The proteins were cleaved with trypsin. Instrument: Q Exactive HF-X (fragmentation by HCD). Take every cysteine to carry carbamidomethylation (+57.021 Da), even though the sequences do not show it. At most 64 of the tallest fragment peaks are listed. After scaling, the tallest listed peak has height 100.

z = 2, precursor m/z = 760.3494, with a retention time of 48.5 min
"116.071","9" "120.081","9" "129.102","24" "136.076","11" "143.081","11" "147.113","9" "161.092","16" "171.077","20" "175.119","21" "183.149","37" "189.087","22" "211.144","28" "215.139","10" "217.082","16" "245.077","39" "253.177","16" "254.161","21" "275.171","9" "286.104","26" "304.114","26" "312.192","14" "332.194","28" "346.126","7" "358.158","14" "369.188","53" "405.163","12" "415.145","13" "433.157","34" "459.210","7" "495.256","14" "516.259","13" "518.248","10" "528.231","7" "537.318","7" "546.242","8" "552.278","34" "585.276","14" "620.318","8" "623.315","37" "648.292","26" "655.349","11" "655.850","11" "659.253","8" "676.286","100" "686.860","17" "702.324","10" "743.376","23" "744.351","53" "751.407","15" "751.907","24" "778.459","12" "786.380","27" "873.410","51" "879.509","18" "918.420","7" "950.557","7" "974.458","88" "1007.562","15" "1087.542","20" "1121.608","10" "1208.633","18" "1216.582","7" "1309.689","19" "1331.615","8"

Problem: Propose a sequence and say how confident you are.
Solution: STDELTSYAGYGGAK, probability 0.99

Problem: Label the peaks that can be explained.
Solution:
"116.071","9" [unassigned] "120.081","9" [unassigned] "129.102","24" [y1-H2O] "136.076","11" [imm. Y] "143.081","11" [unassigned] "147.113","9" [y1] "161.092","16" [a2] "171.077","20" [b2-H2O] "175.119","21" [unassigned] "183.149","37" [unassigned] "189.087","22" [b2] "211.144","28" [unassigned] "215.139","10" [unassigned] "217.082","16" [unassigned] "245.077","39" [unassigned] "253.177","16" [unassigned] "254.161","21" [unassigned] "275.171","9" [y3] "286.104","26" [b3-H2O] "304.114","26" [b3] "312.192","14" [unassigned] "332.194","28" [y4] "346.126","7" [internal TDE] "358.158","14" [unassigned] "369.188","53" [unassigned] "405.163","12" [a4] "415.145","13" [b4-H2O] "433.157","34" [b4] "459.210","7" [internal TDEL] "495.256","14" [y5] "516.259","13" [unassigned] "518.248","10" [a5] "528.231","7" [b5-H2O] "537.318","7" [unassigned] "546.242","8" [b5] "552.278","34" [y6] "585.276","14" [unassigned] "620.318","8" [unassigned] "623.315","37" [y7] "648.292","26" [unassigned] "655.349","11" [unassigned] "655.850","11" [unassigned] "659.253","8" [unassigned] "676.286","100" [unassigned] "686.860","17" [unassigned] "702.324","10" [unassigned] "743.376","23" [unassigned] "744.351","53" [unassigned] "751.407","15" [unassigned] "751.907","24" [unassigned] "778.459","12" [unassigned] "786.380","27" [y8] "873.410","51" [y9] "879.509","18" [unassigned] "918.420","7" [unassigned] "950.557","7" [unassigned] "974.458","88" [y10] "1007.562","15" [unassigned] "1087.542","20" [y11] "1121.608","10" [unassigned] "1208.633","18" [unassigned] "1216.582","7" [y12] "1309.689","19" [unassigned] "1331.615","8" [y13]

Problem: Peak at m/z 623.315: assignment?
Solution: The annotation at m/z 623.315 is y7, which stands for the last 7 residues (AGYGGAK), charge 1+.

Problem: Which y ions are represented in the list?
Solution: y1, y3, y4, y5, y6, y7, y8, y9, y10, y11, y12 and y13.

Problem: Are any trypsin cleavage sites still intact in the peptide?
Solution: Missed sites: 0.

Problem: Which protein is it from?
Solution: Peptide-methionine (S)-S-oxide reductase (Esi_0004_0262, D8LMK2), residues 110 to 124.